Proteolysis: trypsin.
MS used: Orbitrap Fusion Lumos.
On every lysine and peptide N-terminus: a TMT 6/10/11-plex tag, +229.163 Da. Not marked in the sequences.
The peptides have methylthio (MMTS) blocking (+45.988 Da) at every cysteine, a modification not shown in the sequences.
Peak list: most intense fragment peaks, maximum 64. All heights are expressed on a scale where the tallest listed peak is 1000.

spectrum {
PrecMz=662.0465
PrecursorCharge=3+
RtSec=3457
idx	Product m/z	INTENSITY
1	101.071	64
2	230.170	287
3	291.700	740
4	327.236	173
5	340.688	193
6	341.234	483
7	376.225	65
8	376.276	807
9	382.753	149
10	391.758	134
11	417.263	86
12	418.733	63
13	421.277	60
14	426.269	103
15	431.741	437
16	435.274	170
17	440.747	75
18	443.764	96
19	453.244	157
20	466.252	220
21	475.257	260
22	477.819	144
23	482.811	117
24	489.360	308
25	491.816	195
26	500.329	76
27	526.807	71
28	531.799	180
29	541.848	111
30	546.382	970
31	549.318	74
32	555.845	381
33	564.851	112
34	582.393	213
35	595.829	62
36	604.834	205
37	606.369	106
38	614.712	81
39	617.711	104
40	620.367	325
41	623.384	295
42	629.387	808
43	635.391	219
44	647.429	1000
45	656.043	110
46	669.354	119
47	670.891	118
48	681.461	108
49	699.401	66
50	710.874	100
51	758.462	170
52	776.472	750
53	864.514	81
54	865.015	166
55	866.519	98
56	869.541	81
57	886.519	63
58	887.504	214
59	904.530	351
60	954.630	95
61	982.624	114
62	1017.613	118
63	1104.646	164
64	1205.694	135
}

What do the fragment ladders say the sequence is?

Neutral precursor mass: 1983.118 Da, from m/z 662.0465 at charge 3+.

y series, read from the C-terminus, beginning at water plus a proton (19.018):
y1 376.276: +357.258 = K(+229.16)
y2 489.360: +113.084 = L/I
y3 546.382: +57.022 = G
y4 647.429: +101.047 = T
y5 776.472: +129.043 = E
y6 904.530: +128.058 = Q
y7 1017.613: +113.083 = L/I
y8 1104.646: +87.033 = S
y9 1205.694: +101.048 = T
How far from the last y ion to MH+? 778.43 = an unassigned stretch

Sequence with mass gaps: [gap 778.43]TSLQETGLK. Each L may be isoleucine.

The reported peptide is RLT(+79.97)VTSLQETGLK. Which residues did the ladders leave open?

778.43 Da is (+229.16)-RLT(+79.97)V, whose residues add up to 778.431.
Whole peptide: calculated 1983.117 Da, measured 1983.118.

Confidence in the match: confident, 99%
Peaks accounted for: [(376.276, "y1"), (489.360, "y2"), (546.382, "y3"), (647.429, "y4"), (776.472, "y5"), (904.530, "y6"), (1017.613, "y7"), (1104.646, "y8"), (1205.694, "y9"), (340.688, "b3++"), (440.747, "b5++"), (604.834, "b8++"), (669.354, "b9++"), (758.462, "y5-H2O"), (886.519, "y6-H2O"), (887.504, "y6-NH3"), (443.764, "y6-H2O++"), (582.393, "b3-H3PO4"), (291.700, "b3-H3PO4++"), (681.461, "b4-H3PO4"), (341.234, "b4-H3PO4++"), (391.758, "b5-H3PO4++"), (431.741, "b5-H2O++"), (869.541, "b6-H3PO4"), (435.274, "b6-H3PO4++"), (475.257, "b6-H2O++"), (982.624, "b7-H3PO4"), (491.816, "b7-H3PO4++"), (531.799, "b7-H2O++"), (555.845, "b8-H3PO4++"), (595.829, "b8-H2O++"), (620.367, "b9-H3PO4++"), (670.891, "b10-H3PO4++"), (710.874, "b10-H2O++"), (699.401, "b11-H3PO4++"), (629.387, "p-H3PO4+++"), (656.043, "p-H2O+++"), (101.071, "imm. Q"), (230.170, "whole tag")]